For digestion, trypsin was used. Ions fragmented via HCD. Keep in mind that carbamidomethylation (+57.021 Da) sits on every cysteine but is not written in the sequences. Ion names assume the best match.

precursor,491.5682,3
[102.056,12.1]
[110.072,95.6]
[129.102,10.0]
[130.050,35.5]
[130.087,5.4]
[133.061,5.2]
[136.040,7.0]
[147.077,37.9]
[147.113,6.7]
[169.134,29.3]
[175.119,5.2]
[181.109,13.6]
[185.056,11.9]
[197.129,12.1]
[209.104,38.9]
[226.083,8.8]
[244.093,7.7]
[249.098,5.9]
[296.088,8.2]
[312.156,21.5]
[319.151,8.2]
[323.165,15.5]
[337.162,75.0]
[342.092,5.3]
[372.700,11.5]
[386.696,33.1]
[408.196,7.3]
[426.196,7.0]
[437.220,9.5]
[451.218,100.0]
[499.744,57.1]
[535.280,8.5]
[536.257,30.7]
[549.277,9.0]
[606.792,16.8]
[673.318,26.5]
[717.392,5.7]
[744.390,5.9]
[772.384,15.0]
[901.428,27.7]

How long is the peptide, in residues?
Length: 13 residues.

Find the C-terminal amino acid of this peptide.
Q = glutamine.

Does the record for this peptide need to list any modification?
Nope.

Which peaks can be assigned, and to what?
147.077 -> y1 +Q; 209.104 -> b2 +HA; 337.162 -> b3 +Q; 408.196 -> b4 +A; 536.257 -> b5 +Q; 673.318 -> b6 +H; 772.384 -> b7 +V; 386.696 -> b7++; 901.428 -> b8 +E; 451.218 -> b8++; 499.744 -> b9++ +P; 549.277 -> b10++ +V; 606.792 -> b11++ +D; 130.050 -> y1-NH3; 244.093 -> y2-NH3; 319.151 -> b3-H2O; 181.109 -> a2; 744.390 -> a7; 169.134 -> internal PV-CO; 197.129 -> internal PV; 312.156 -> internal PVD; 426.196 -> internal PVDN; 102.056 -> E immonium; 110.072 -> H immonium

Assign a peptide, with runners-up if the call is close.
HAQAQHVEPVDNQ
P(correct): 99%

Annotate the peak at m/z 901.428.
The signal at m/z 901.428 is annotated b8: the first 8 residues (HAQAQHVE), charge 1+.

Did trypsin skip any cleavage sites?
Zero missed sites.

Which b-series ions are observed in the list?
b2, b3, b4, b5, b6, b7, b8, b9, b10 and b11.